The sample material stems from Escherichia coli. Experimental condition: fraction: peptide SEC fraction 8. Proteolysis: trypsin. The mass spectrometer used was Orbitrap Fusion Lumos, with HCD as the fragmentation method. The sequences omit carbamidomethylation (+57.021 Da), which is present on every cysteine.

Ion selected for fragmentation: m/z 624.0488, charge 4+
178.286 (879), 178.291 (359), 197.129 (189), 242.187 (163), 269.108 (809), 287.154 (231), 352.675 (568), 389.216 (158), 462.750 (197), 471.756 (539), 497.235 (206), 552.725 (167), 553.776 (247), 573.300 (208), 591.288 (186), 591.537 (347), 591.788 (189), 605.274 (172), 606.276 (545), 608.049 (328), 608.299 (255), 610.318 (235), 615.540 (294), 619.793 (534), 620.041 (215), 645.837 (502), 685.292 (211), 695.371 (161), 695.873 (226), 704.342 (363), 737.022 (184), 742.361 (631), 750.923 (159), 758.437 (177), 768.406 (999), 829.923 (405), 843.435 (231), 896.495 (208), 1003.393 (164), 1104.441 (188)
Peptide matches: {"MHAEGRPVDILAVTGNM(+15.99)DEEHR": "90%"}
Modified residues: oxidation on M17; Monoisotopic mass: 2492.1536 Da; Share of listed intensity explained: 45%; Protein: Surface composition regulator (glgS, P64244); Observed mass: 2492.166 Da
Peak labels: b(2) at 269.108, y(20)³⁺ at 742.361, prec-NH3⁴⁺ at 619.793, b(12)²⁺ at 645.837, y(21)⁴⁺ 13C at 591.537, prec-CH4SO⁴⁺ at 608.049, prec-CH4SO⁴⁺ 13C at 608.299, b(10)²⁺ at 553.776, b(11)²⁺ at 610.318, b(13)²⁺ 13C at 695.873, prec-NH3⁴⁺ 13C at 620.041, y(5) at 685.292, b(9)²⁺ at 497.235, y(21)⁴⁺ 13C2 at 591.788, y(9) at 1104.441, y(21)⁴⁺ at 591.288, y(9)²⁺ at 552.725, y(8) at 1003.393, b(13)²⁺ at 695.371